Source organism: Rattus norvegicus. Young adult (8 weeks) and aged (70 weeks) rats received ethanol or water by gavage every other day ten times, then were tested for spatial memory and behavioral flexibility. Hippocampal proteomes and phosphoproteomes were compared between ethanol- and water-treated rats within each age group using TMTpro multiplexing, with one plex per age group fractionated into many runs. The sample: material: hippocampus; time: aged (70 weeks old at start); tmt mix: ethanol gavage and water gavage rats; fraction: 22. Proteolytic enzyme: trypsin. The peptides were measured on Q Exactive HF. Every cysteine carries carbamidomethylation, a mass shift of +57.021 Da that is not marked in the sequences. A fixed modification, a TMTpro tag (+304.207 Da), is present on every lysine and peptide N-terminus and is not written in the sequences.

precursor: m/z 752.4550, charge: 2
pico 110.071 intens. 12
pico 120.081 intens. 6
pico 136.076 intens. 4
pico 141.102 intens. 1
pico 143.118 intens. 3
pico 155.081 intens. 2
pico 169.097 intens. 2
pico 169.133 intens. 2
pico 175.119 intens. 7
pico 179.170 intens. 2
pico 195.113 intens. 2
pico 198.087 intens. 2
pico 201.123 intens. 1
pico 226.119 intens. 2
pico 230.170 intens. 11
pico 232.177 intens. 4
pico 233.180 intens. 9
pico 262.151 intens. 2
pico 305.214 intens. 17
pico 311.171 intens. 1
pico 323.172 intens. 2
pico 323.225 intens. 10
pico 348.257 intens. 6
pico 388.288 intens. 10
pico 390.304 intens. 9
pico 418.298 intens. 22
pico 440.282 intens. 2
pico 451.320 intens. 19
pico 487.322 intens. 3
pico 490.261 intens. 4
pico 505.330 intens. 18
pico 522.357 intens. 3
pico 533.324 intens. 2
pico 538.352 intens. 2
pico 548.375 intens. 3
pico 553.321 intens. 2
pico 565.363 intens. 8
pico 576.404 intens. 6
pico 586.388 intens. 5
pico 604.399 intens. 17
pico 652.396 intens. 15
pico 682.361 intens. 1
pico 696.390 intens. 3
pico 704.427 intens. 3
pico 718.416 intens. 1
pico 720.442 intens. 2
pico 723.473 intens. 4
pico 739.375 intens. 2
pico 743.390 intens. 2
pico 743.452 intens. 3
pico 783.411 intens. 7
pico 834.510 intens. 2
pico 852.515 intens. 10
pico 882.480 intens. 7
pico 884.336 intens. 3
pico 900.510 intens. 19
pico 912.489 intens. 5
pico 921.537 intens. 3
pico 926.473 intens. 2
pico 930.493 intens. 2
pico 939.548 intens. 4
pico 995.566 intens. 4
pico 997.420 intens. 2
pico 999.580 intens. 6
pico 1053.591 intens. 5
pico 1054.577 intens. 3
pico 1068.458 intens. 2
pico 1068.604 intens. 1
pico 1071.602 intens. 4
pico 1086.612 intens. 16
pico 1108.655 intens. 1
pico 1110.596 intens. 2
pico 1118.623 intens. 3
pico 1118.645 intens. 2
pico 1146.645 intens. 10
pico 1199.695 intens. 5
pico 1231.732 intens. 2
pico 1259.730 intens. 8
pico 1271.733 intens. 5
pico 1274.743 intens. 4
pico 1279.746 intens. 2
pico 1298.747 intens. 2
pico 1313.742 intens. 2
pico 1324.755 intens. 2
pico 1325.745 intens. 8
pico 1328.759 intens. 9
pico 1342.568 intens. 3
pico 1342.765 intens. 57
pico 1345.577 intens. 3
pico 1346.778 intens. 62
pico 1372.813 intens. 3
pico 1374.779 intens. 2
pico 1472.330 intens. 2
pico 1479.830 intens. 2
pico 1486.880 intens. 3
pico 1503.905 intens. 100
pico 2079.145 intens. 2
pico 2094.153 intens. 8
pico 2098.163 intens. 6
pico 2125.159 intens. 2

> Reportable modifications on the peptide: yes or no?
No, none.

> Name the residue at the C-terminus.
Lysine [K].

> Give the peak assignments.
imm. F = 120.081, tag ion = 305.214, a1 = 390.304, b1 = 418.298, y1 = 451.320, b2-H2O = 487.322, b2 = 505.330, y2 = 565.363, a3 = 576.404, b3-H2O = 586.388, b3 = 604.399, y3 = 652.396, p-H2O²⁺ = 743.452, b5-H2O = 834.510, b5 = 852.515, y5 = 900.510, b6-H2O = 921.537, b6 = 939.548, y6 = 999.580, b7 = 1053.591, y7-H2O = 1068.604, y7 = 1086.612, p = 1503.905

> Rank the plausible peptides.
LSVFTSNK (99%)

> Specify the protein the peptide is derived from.
Vacuolar protein sorting 13 homolog D (Vps13d, A0A8I6GHP9), residues 3999 to 4006; it is shared, with other genes numbering 1.

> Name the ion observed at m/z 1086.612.
m/z 1086.612 is y7: the last 7 residues (SVFTSNK), charge 1+.

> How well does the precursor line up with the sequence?
Against the calculated m/z of 752.4550, the error is 0.0 ppm.